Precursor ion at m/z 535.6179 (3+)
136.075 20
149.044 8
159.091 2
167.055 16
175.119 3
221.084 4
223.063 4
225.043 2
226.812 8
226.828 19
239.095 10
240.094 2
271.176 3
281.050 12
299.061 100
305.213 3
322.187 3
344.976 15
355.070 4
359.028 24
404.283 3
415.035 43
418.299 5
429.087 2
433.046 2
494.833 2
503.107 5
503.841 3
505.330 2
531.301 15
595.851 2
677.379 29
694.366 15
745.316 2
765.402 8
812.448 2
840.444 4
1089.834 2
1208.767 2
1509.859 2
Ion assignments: y1 +R at 175.119, y4 +GWL at 531.301, y5 +Y at 694.366, y6 +A at 765.402, b1 +(+304.21)-I at 418.299, b2 +S at 505.330, b4 +GD at 677.379, b5 +Y at 840.444, y2-NH3 at 271.176, a5 at 812.448, imm Y at 136.075, imm W at 159.091, cleaved tag at 305.213
First choice: (+304.21)-ISGDYAYGWLR (99%)
Modifications: a TMTpro tag on the N-terminus; Elemental formula: C69[13C]7H110N16[15N]2O20; Calculated monoisotopic mass: 1603.8319 Da; Matched intensity: 27%; Bonds covered: 7 of 10; Residues whose order the peaks leave open: G3-D4, G8-L10

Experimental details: Enzyme used for proteolysis: trypsin. Tandem mass spectra were obtained on Orbitrap Fusion Lumos.